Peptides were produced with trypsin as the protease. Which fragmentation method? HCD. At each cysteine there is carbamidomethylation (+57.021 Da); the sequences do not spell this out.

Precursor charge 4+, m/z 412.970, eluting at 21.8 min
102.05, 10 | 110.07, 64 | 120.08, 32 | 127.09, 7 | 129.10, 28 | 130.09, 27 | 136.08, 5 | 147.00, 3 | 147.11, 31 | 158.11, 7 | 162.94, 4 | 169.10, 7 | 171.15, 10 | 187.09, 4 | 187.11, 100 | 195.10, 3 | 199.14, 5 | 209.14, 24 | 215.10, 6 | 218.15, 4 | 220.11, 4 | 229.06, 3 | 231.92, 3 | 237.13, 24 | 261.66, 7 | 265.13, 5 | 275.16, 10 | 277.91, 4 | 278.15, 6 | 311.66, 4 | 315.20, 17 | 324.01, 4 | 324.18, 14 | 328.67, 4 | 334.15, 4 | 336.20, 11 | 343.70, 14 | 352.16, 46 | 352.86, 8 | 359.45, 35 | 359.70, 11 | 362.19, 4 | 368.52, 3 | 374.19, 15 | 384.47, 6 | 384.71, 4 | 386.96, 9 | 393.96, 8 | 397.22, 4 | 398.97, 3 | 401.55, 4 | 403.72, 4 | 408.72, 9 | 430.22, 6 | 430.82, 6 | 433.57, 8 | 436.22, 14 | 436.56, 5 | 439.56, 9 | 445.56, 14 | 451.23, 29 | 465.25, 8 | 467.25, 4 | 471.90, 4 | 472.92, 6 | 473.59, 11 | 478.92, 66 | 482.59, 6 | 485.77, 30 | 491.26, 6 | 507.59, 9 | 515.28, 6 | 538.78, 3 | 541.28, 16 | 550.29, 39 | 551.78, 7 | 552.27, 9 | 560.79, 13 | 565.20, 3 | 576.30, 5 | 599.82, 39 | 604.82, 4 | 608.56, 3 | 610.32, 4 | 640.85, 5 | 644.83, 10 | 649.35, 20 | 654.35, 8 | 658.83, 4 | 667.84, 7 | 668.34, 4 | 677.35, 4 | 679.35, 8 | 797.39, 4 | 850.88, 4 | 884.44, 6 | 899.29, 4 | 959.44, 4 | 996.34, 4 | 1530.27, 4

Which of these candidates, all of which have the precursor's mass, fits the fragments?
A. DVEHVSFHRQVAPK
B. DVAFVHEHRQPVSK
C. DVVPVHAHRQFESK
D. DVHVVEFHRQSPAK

Option D, DVHVVEFHRQSPAK.

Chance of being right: 99%
Fragment annotation: 187.11 -> a2 | 478.92 -> y12 3+ | 110.07 -> imm H | 352.16 -> b3 | 550.29 -> prec 3+ | 599.82 -> y10 2+ | 359.45 -> y12 4+ | 120.08 -> imm F | 147.11 -> y1 | 485.77 -> y8 2+ | 451.23 -> b4 | 129.10 -> y1-H2O | 130.09 -> y1-NH3 | 209.14 -> int VH-CO | 237.13 -> int VH | 649.35 -> y11 2+ | 315.20 -> y3 | 541.28 -> y9-H2O 2+ | 343.70 -> y6 2+ | 324.18 -> y8 3+ | 445.56 -> b11 3+ | 359.70 -> y12 4+ isotope | 336.20 -> int VHV | 102.05 -> imm E | 171.15 -> int VV-CO | 275.16 -> y7 3+ | 408.72 -> prec-NH3 4+ | 679.35 -> b6 | 465.25 -> int HVVE | 169.10 -> int PA | 158.11 -> y3 2+ | 551.78 -> b9-NH3 2+ | 215.10 -> b2 | 640.85 -> y11-NH3 2+ | 199.14 -> int VV | 218.15 -> y2 | 334.15 -> b3-H2O | 403.72 -> y7-NH3 2+ | 658.83 -> b11-H2O 2+